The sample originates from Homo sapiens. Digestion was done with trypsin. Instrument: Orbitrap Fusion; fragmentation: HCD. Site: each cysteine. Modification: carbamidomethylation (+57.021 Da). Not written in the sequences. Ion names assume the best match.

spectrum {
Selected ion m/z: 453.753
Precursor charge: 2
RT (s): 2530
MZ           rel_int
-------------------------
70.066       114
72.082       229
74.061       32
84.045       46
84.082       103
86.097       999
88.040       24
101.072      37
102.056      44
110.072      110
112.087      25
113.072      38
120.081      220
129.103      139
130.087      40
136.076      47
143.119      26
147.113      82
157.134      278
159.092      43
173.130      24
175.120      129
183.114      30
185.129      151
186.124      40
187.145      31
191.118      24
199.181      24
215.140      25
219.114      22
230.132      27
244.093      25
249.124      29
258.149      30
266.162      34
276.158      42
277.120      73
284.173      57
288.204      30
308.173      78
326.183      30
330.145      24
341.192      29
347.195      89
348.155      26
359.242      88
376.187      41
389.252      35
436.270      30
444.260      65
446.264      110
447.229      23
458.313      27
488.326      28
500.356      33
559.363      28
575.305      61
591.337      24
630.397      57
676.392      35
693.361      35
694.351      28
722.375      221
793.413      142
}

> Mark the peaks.
72.082 imm V, 84.045 imm E-H2O, 84.082 imm K-NH3, 86.097 imm L/I, 102.056 imm E, 120.081 imm F, 129.103 y1-H2O, 130.087 y1-NH3, 147.113 y1, 157.134 a2, 185.129 b2, 191.118 AF-CO internal, 219.114 AF internal, 249.124 FE-CO internal, 258.149 y2-H2O, 276.158 y2, 277.120 FE internal, 330.145 AFE-H2O internal, 347.195 y3, 348.155 AFE internal, 376.187 FEV internal, 446.264 y4, 447.229 AFEV internal, 575.305 y5, 722.375 y6, 793.413 y7

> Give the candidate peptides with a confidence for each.
LAFEVAEK
Match probability: 99%

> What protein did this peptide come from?
MICAL-like protein 1 (MICALL1, Q8N3F8), residues 65 to 72.